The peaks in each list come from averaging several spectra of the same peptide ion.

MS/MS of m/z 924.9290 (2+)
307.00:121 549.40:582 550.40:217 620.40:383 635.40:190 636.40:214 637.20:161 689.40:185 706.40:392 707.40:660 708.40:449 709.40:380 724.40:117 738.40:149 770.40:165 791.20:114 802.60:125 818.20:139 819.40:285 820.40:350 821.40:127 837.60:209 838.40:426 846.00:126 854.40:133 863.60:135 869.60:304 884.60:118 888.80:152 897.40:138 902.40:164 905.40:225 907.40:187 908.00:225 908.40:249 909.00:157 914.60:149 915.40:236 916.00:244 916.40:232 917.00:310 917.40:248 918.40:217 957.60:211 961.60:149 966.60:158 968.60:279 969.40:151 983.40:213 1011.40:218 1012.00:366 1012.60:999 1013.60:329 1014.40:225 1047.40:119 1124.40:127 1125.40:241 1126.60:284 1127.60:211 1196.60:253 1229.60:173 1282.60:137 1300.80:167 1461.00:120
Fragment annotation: 549.40 is y4, 620.40 is y5, 707.40 is y6, 838.40 is y7, 1012.60 is y9, 1196.60 is y11, 724.40 is b6, 837.60 is b7, 1011.40 is b9, 1229.60 is b11, 1300.80 is b12, 689.40 is y6-H2O, 908.40 is y8-NH3, 635.40 is b5-H2O, 636.40 is b5-NH3, 706.40 is b6-H2O, 819.40 is b7-H2O, 1282.60 is b12-H2O, 820.40 is b7-NH3 or y7-H2O, 907.40 is b8-NH3 or y8-H2O, 1125.40 is y10 or b10-NH3, 916.00 is prec-H2O^2, 550.40 is y4 13C, 1013.60 is y9 13C
Best candidate: EFVNYALSSMSAC(cam)IEK 99%
Formula: C80H125N19O27S2; Matched intensity: 49%; Bond coverage: 7 of 15

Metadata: The sample was taken from Danio rerio. The fragmentation method was CID. Fragments were measured at unit resolution, so match them within 0.5 m/z.